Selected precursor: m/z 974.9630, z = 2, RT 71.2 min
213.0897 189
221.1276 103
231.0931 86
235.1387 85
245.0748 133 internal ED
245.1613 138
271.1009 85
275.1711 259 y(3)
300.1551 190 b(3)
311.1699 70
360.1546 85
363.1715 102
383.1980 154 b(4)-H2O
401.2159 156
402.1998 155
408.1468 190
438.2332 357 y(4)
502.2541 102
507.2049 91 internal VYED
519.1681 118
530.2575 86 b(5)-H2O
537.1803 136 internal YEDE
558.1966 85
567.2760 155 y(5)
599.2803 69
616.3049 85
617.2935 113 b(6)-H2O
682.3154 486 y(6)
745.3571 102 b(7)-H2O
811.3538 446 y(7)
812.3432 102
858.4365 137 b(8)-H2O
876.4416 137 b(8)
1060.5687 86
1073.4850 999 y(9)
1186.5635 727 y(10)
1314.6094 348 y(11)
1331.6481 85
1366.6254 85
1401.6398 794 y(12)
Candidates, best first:
  GLETFSQLVYEDEYGAK | 99%
Mods: none; Elemental formula: C88H129N19O31; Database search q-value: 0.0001; Observed mass: 1947.911 Da

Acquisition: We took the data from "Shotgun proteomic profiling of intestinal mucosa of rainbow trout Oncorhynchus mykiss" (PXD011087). Organism: Oncorhynchus mykiss. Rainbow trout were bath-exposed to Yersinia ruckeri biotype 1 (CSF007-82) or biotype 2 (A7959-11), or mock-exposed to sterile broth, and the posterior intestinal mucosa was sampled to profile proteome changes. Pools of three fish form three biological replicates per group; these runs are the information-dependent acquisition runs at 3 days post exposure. Experimental condition: material: posterior intestinal mucosa; treatment: Yersinia ruckeri biotype 1 (CSF007-82) bath exposure; time: 3 days post exposure; extract: FASP tryptic digest. Protein cleavage by trypsin. Measurements were performed with TripleTOF 5600 as the instrument.